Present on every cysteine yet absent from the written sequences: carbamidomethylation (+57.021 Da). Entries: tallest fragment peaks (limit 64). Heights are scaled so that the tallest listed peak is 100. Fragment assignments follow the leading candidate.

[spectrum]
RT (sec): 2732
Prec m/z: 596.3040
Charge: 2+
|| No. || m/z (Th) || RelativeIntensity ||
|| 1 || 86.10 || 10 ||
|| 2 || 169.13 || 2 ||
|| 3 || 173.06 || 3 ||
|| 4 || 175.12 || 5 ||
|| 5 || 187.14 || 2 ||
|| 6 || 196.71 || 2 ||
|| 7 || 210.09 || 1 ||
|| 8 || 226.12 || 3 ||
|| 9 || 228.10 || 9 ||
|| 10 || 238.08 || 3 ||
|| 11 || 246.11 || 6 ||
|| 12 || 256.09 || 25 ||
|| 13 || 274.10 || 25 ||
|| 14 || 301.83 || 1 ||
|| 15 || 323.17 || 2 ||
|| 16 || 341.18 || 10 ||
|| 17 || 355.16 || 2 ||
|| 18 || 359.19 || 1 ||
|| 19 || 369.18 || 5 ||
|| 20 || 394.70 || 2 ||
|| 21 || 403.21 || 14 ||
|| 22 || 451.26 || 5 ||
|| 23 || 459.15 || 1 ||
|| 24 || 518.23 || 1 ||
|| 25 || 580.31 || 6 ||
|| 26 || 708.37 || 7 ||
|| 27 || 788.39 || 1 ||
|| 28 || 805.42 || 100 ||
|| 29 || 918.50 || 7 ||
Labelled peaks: y1 (175.12) | y3 (451.26) | y4 (580.31) | y5 (708.37) | y6 (805.42) | y6++ (403.21) | y7 (918.50) | b2 (173.06) | b3 (274.10) | y6-NH3 (788.39) | y6-NH3++ (394.70) | b3-H2O (256.09) | b4-H2O (369.18) | a3 (246.11) | int PQ (226.12) | int PQE (355.16) | int PQEY (518.23) | immonium L/I (86.10)
ID: DGTLPQEYLR
Estimated confidence: very strong
Modified residues: none
Monoisotopic mass: 1190.5932 Da
Precursor mass error: +0.2 ppm
Matched intensity: 87%
Bonds covered: 7 of 9
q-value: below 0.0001
Neutral mass: 1190.593 Da

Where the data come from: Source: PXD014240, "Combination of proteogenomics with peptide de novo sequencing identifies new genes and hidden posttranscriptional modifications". The sample is from Sordaria macrospora. Experimental condition: strain: R19027 (wild type); genotype: wild type; genome: PRJNA391581; material: mycelium; time: 7 days; medium: BMM liquid medium; method: trypsin digestion, pH 8. Digestion protease: trypsin.